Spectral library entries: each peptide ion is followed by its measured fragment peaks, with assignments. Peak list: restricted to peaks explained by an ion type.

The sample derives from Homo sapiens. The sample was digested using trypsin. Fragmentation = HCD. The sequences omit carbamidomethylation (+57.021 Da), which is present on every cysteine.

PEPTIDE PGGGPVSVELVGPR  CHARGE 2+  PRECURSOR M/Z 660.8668
<peaks>
127.086;13% "a2"
155.081;30% "b2"
169.134;16% "internal PV-28"
175.119;4% "y1"
197.129;6% "internal PV"
212.103;31% "b3"
241.130;6% "a4"
255.146;3% "y2-17"
269.125;49% "b4"
272.172;3% "y2"
284.161;4% "internal PVS"
312.167;12% "y3-17"
329.193;20% "y3"
366.177;16% "b5"
428.261;10% "y4"
437.250;28% "a6"
465.244;14% "b6"
526.808;6% "y10^2+"
541.345;14% "y5"
552.277;6% "b7"
651.862;8% "precursor-18^2+"
670.388;29% "y6"
769.456;35% "y7"
780.389;4% "b9"
838.475;4% "y8-18"
856.488;100% "y8"
893.474;3% "b10"
955.556;21% "y9"
1052.609;44% "y10"
1109.630;18% "y11"
1166.653;41% "y12"
1223.673;80% "y13"
</peaks>
Confidence: 0.99

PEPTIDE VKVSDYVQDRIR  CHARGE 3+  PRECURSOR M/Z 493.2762
<peaks>
136.075;7% "imm. Y"
175.119;10% "y1"
211.143;2% "b2-17"
222.654;2% "y3^2+"
228.170;6% "b2"
288.201;1% "y2"
327.237;3% "b3"
444.301;6% "y3"
460.252;13% "b8^2+"
475.264;31% "y7^2+"
532.780;2% "y8^2+"
576.293;47% "y9^2+"
616.821;3% "y10-18^2+"
625.827;100% "y10^2+"
670.365;3% "y5-17"
689.873;13% "y11^2+"
769.430;2% "y6-17"
</peaks>
Confidence: 0.99

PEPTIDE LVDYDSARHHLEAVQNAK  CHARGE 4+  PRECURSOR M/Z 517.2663
<peaks>
101.071;7% "imm. Q"
110.072;58% "imm. H"
129.102;38% "y1-18"
130.086;19% "y1-17"
136.076;24% "imm. Y"
147.113;23% "y1"
185.165;100% "a2"
213.160;17% "b2"
215.103;8% "internal VD"
218.150;12% "y2"
243.109;7% "internal QN"
251.102;58% "internal DY-28"
279.098;7% "internal DY"
315.167;6% "y3-17"
332.193;13% "y3"
443.226;9% "y4-17"
460.251;8% "y4"
505.275;12% "y9^2+"
559.320;7% "y5"
580.292;11% "y15^3+"
580.627;13% "y15^3+ isotope"
618.634;35% "y16^3+"
618.968;46% "y16^3+ isotope"
630.357;20% "y6"
651.658;12% "y17^3+"
651.991;17% "y17^3+ isotope"
730.887;17% "y13^2+"
759.399;35% "y7"
788.405;21% "y14^2+"
788.902;25% "y14^2+ isotope"
869.932;9% "y15^2+"
872.483;19% "y8"
927.442;9% "y16^2+"
</peaks>
Confidence: 0.99

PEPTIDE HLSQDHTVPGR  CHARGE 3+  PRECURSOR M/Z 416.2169
<peaks>
110.072;100% "imm. H"
175.120;19% "y1"
223.157;42% "a2"
251.152;43% "b2"
312.168;19% "y3-17"
324.684;5% "y6-18^2+"
329.195;86% "y3"
359.670;8% "b6^2+"
382.197;5% "y7-18^2+"
391.201;7% "y7^2+"
401.189;36% "b7-18^2+"
410.216;33% "precursor-18^3+"
410.550;50% "precursor-18^3+ isotope"
428.265;33% "y4"
489.744;23% "y9-18^2+"
498.750;27% "y9^2+"
529.313;57% "y5"
546.284;9% "y10-18^2+"
546.789;10% "y10-18^2+ isotope"
555.291;9% "y10^2+"
581.276;32% "b5"
666.374;7% "y6"
</peaks>
Confidence: 0.99

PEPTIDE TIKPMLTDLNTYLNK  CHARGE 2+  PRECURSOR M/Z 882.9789
<peaks>
129.102;100% "y1-18"
130.086;1% "y1-17"
136.076;3% "imm. Y"
147.112;2% "y1"
187.143;20% "a2"
201.104;3% "internal PM-28"
215.138;4% "b2"
228.132;2% "internal LN"
229.099;10% "internal PM"
261.155;10% "y2"
558.256;4% "internal PMLTD"
638.349;4% "y5"
766.916;3% "y13-18^2+"
775.915;16% "y13^2+"
865.475;5% "y7"
980.511;3% "y8"
1081.555;13% "y9"
1422.725;50% "y12"
</peaks>
Confidence: 0.99

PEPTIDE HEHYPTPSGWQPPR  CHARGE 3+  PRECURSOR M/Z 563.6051
<peaks>
110.072;21% "imm. H"
136.076;72% "imm. Y"
159.092;16% "imm. W"
171.113;16% "internal PT-28"
175.119;21% "y1"
181.098;5% "internal PT-18"
185.093;10% "internal PS"
199.109;5% "internal PT"
267.110;18% "b2"
272.172;28% "y2"
273.136;5% "internal HY-28"
284.120;9% "b4^2+"
301.131;12% "internal HY"
332.646;5% "b5^2+"
352.200;11% "y3-17"
369.225;64% "y3"
374.166;25% "b6-18^2+"
383.172;13% "b6^2+"
386.159;40% "b3-18"
404.169;17% "b3"
462.740;32% "y8^2+"
497.286;25% "y4"
539.239;14% "a4"
549.222;8% "b4-18"
567.233;58% "b4"
683.364;15% "y5"
740.386;40% "y6"
747.321;19% "b6-18"
765.334;11% "b6"
827.420;51% "y7"
924.470;100% "y8"
</peaks>
Confidence: 0.99